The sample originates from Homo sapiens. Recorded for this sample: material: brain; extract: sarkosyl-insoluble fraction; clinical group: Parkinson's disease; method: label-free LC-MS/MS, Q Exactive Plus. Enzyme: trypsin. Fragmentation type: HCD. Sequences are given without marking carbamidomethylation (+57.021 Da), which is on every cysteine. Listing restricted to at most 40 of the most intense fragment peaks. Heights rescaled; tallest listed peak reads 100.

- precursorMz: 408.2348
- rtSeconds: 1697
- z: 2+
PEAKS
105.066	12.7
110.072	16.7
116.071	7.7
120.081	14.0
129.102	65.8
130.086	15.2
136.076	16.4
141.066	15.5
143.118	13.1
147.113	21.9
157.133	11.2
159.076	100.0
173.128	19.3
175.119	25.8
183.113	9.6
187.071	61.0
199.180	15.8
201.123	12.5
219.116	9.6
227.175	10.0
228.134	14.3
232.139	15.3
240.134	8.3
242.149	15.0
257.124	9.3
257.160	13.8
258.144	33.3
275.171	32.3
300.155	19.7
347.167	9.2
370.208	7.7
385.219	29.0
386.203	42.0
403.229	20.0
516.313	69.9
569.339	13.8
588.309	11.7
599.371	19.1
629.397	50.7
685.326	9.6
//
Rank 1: DALLQQK (near certain, 99%)
Monoisotopic mass: 814.4549 Da
Precursor mass error: +0.2 ppm
Share of listed intensity explained: 69%
Bonds covered: 5 of 6
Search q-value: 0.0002
Source protein: Pyruvate dehydrogenase phosphatase regulatory subunit, mitochondrial (PDPR, Q8NCN5)
Organism: Homo sapiens
Residues whose order the peaks leave open: D1-A2
Assignments:
147.113,y1
275.171,y2
403.229,y3
516.313,y4
629.397,y5
187.071,b2
300.155,b3
129.102,y1-18
130.086,y1-17
257.160,y2-18
258.144,y2-17
385.219,y3-18
386.203,y3-17
159.076,a2
199.180,internal-LL-28
227.175,internal-LL
242.149,internal-LQ
257.124,internal-QQ
370.208,internal-LQQ